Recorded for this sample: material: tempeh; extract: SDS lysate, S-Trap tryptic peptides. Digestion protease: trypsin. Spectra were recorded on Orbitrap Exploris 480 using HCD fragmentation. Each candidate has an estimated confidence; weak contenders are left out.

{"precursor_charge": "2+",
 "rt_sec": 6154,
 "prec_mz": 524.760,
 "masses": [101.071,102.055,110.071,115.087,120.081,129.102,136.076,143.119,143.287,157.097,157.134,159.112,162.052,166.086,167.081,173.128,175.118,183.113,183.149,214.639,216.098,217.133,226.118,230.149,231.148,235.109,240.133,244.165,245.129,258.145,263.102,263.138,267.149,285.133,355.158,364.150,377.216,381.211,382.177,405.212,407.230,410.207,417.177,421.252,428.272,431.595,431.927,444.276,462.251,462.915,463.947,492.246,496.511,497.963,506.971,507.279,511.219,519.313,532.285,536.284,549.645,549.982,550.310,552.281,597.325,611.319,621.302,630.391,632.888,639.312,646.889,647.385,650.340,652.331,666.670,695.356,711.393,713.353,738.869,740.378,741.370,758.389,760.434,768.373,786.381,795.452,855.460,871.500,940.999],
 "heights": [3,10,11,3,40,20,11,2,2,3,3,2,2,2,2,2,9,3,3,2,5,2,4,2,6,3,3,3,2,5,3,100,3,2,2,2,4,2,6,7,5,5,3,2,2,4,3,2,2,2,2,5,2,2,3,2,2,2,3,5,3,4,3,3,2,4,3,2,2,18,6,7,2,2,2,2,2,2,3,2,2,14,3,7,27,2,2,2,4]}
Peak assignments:
263.14 → y2
120.08 → imm F
786.38 → b6
639.31 → b5
758.39 → a6
102.06 → imm E
768.37 → b6-H2O
382.18 → int(SFF)
258.15 → b2
492.25 → b4
410.21 → y3
611.32 → a5
621.30 → b5-H2O
240.13 → b2-H2O
235.11 → int(SF)
166.09 → y1
230.15 → a2
511.22 → int(ESFF)
364.15 → int(ESF)
245.13 → y2-H2O
Rank 1: KESFFFPF
How sure: 98%
Modifications: none
Calculated monoisotopic mass: 1047.5066 Da
Intensity explained: 52%
Backbone bonds with an ion: 5 of 7
Neutral mass: 1047.505 Da
Specificity: one end was not made by the enzyme